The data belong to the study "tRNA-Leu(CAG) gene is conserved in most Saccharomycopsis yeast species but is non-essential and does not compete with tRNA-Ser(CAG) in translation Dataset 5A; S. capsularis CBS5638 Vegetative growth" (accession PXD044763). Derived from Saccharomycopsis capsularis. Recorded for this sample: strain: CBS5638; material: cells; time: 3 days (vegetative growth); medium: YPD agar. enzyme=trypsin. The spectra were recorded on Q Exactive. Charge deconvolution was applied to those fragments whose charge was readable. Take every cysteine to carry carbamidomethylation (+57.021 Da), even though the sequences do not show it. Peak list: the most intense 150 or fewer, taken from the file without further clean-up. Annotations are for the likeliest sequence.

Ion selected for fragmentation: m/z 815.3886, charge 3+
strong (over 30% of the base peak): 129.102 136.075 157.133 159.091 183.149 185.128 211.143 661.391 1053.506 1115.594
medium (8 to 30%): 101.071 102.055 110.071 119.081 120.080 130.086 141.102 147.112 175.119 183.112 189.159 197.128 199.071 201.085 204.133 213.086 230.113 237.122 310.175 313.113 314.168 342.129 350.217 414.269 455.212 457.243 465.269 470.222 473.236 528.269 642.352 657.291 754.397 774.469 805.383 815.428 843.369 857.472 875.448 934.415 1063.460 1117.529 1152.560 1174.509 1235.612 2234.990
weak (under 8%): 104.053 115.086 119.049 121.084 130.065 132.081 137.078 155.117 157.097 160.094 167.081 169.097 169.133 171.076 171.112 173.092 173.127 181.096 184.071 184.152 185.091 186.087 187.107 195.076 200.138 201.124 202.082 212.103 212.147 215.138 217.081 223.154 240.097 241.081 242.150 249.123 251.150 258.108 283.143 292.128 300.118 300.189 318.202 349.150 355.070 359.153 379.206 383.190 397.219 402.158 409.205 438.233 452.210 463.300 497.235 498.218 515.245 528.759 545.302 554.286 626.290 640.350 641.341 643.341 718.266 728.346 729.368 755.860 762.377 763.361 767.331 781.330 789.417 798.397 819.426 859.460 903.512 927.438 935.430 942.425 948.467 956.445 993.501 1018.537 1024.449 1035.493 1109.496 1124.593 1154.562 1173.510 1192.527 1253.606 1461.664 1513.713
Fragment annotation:
- y1 +K, 147.112
- y2 +Y, 310.175
- y3 +F, 457.243
- y6 +YNA, 805.383
- b2 +PL, 211.143
- b3 +W, 397.219
- b5 +SR, 640.350
- b6 +N, 754.397
- b13++, 755.860
- y1-H2O, 129.102
- y1-NH3, 130.086
- a2, 183.149
- internal YNA, 349.150
- Imm-Q, 101.071
- Imm-E, 102.055
- Imm-F, 120.080
- Imm-Y, 136.075
- Imm-W, 159.091
- Imm-F isotope, 121.084
- Imm-Y isotope, 137.078
- Imm-W isotope, 160.094
- a2 isotope, 184.152
- b2 isotope, 212.147
Sequence: PLWSRNPSEVTQDEYNAFYK 0.90
Mods: none | Molecular formula: C111H158N28O35 | Error: -0.2 ppm | Intensity explained: 27% | Cleavages seen: 9 of 19 | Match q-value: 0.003 | Order not fixed by the main ion series: P1-L2, S4-R5, P7-D13, Y15-A17